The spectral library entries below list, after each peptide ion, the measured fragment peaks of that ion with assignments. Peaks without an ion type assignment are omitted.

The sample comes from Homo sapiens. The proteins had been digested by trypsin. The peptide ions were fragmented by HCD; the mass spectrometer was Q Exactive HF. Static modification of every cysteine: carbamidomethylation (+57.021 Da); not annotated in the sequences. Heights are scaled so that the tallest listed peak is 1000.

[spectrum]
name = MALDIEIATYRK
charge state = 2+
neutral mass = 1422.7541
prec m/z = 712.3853
# m/z,intensidad,asignación
102.055,48,immonium E
104.053,217,immonium M
129.102,128,y1-H2O
130.086,46,y1-NH3
136.076,187,immonium Y
147.112,52,y1
157.133,65,internal AL-CO
175.090,541,a2
185.128,63,internal AL
201.123,163,internal LD-CO
203.085,991,b2
215.139,63,internal IE-CO
229.118,160,internal LD
243.133,94,internal IE
286.185,23,y2-NH3
300.155,247,internal ALD
316.169,196,b3
342.202,55,internal LDI
358.163,98,internal DIE
413.239,47,internal ALDI
431.196,540,b4
466.275,68,y3
471.247,88,internal LDIE
497.291,78,y8 2+
516.284,76,a5
544.279,52,b5
550.293,28,y4-NH3
554.804,52,y9 2+
567.326,216,y4
611.350,84,y10 2+
621.341,26,y5-NH3
638.363,618,y5
646.864,75,y11 2+
673.320,78,b6
751.447,605,y6
862.474,77,y7-H2O
880.490,1000,y7
993.572,480,y8
1090.583,24,y9-H2O
1091.580,71,y9-NH3
1108.599,715,y9
1221.681,274,y10
1292.718,109,y11
Match confidence: 0.99

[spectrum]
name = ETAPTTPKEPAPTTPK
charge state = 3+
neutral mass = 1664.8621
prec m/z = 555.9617
# m/z,intensidad,asignación
129.102,546,y1-H2O
147.112,154,y1
203.102,87,a2
213.086,489,b2-H2O
226.155,620,y2-H2O
244.166,932,y2
272.159,480,y5 2+
282.144,495,internal PTT-H2O
284.123,135,b3-H2O
300.154,93,internal PTT
345.212,131,y3
355.198,167,internal PKE
484.777,110,y9 2+
523.286,102,internal PKEPA
525.304,187,y5-H2O
533.302,435,y10 2+
543.316,1000,y5
682.878,363,y13 2+
711.408,987,y7
822.431,319,y8-H2O
840.443,339,y8
937.449,175,b9-H2O
1065.596,521,y10
Match confidence: 0.99

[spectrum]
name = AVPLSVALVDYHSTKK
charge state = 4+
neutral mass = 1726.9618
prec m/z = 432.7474
# m/z,intensidad,asignación
129.102,500,y1-H2O
130.087,306,y1-NH3
136.076,333,immonium Y
143.118,1000,a2
147.113,298,y1
171.112,282,b2
258.145,271,internal SVA
280.165,325,internal PLS-H2O
298.176,213,internal PLS
317.184,190,internal STK
371.230,54,internal LSVA
376.251,54,y3
382.210,180,y6 2+
439.721,94,y7 2+
463.286,252,y4
468.280,192,b5
489.257,222,y8 2+
515.226,60,internal VDYH
545.798,92,y9 2+
600.341,209,y5
633.359,217,b12 2+
763.411,158,y6
878.436,384,y7
977.507,230,y8
1090.595,56,y9
1161.623,64,y10
Match confidence: 0.99

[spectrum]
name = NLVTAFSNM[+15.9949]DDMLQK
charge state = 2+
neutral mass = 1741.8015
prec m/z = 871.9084
# m/z,intensidad,asignación
120.081,287,immonium F
129.102,192,y1-H2O
130.087,74,y1-NH3
147.113,199,y1
200.139,1000,a2
228.134,899,b2
257.160,52,y2-H2O
258.144,45,y2-NH3
275.171,90,y2
310.175,51,b3-NH3
327.203,623,b3
388.255,60,y3
410.239,72,b4-H2O
428.251,76,b4
481.281,60,b5-H2O
482.263,46,b5-NH3
519.295,181,y4
622.768,51,y10 2+
634.314,322,y5
716.364,72,b7-NH3
732.330,249,y6-NH3
749.343,56,y6
896.393,62,y7
946.425,163,y8-CH4SO
1010.424,157,y8
1033.458,329,y9-CH4SO
1097.473,384,y9
1244.521,261,y10
1251.562,265,y11-CH4SO
1315.557,175,y11
1352.613,374,y12-CH4SO
1416.600,429,y12
1498.628,50,y13-NH3
1515.654,62,y13
Match confidence: 0.99

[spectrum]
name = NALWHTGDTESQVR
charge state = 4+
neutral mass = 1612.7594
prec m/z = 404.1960
# m/z,intensidad,asignación
112.087,73,immonium R-NH3
157.108,62,y1-H2O
158.093,274,a2
159.092,296,immonium W
175.119,869,y1
193.112,43,y3-NH3 2+
257.161,112,y2-NH3
274.187,867,y2
385.220,1000,y3-NH3
390.687,211,b7 2+
402.247,537,y3
446.204,154,y8 2+
471.271,40,y4-H2O
472.251,196,y4-NH3
487.725,69,y9-H2O 2+
488.227,73,y9-NH3 2+
489.278,182,y4
496.731,234,y9 2+
554.240,178,b10-H2O 2+
563.247,250,b10 2+
604.299,52,b5-H2O
780.375,51,b7
Match confidence: 0.98